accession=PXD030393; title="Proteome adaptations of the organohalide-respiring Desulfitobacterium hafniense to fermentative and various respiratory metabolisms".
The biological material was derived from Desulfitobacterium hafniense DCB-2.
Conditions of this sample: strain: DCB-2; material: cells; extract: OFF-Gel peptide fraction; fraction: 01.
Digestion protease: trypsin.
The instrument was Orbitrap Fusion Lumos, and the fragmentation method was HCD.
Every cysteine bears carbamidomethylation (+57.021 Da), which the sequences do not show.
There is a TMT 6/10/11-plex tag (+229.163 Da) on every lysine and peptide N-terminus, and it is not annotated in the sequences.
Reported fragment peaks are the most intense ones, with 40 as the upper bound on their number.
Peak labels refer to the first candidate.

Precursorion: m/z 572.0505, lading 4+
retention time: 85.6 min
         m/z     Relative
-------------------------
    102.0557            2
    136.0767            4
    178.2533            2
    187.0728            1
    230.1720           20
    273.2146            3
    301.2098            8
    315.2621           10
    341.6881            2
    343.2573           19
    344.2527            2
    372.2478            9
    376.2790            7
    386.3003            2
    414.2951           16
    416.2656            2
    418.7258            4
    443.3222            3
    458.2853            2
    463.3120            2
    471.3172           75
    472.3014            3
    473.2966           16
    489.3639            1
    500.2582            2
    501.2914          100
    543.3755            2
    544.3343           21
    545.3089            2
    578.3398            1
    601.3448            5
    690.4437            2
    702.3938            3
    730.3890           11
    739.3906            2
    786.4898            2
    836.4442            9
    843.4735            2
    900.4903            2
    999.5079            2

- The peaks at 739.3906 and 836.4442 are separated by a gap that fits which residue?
  Observed difference: 97.0536. Matching residue: proline (P). Residue mass: 97.0528.

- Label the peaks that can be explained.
  imm. E	102.06
imm. Y	136.08
whole tag	230.17
a1	315.26
y6^2	341.69
b1	343.26
y4	416.27
y8^2	418.73
b2	472.30
y9^2	500.26
y5	545.31
b3	601.34
a4	702.39
b4	730.39
y7	739.39
y8	836.44
b5	843.47
b6	900.49
y9	999.51

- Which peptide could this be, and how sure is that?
  1. IEEELGETGVYPGHEALGR [0.99]